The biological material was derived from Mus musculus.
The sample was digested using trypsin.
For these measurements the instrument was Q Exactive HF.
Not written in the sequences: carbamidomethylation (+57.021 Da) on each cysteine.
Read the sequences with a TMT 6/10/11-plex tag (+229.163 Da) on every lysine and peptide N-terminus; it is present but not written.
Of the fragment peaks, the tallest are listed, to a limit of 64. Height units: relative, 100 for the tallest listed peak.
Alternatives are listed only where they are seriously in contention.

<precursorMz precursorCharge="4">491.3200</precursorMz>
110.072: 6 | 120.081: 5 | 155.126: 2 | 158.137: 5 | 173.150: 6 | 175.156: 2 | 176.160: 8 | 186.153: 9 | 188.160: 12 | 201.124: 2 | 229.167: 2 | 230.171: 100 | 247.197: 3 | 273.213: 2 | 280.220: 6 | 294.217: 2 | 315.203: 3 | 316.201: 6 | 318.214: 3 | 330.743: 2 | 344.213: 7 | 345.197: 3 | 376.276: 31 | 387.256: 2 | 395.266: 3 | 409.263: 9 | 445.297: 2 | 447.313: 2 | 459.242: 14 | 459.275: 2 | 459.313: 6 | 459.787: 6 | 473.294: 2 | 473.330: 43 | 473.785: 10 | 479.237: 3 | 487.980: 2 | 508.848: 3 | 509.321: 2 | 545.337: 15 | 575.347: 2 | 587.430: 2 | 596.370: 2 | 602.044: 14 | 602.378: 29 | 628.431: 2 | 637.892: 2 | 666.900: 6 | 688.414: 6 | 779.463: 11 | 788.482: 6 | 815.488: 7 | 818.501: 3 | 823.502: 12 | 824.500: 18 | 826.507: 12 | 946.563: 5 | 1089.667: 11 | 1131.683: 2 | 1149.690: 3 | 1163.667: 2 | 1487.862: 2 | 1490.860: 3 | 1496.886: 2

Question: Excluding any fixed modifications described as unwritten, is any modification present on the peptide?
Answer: None.

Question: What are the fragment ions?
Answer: tag ion = 230.17 | b1++ = 294.22 | y1 = 376.28 | b3++ = 409.26 | y8+++ = 459.28 | y4++ = 459.31 | y2 = 473.33 | b4++ = 473.79 | y5++ = 508.85 | b1 = 587.43 | y7++ = 637.89 | y8++ = 688.41 | b4 = 946.56

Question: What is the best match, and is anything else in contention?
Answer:
  KTEEVSKPK (0.99)

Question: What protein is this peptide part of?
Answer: Calpastatin (Cast, P51125), residues 772 to 780.

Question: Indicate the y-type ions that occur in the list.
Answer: y1, y2, y4, y5, y7 and y8.

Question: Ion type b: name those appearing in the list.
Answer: b1, b3 and b4.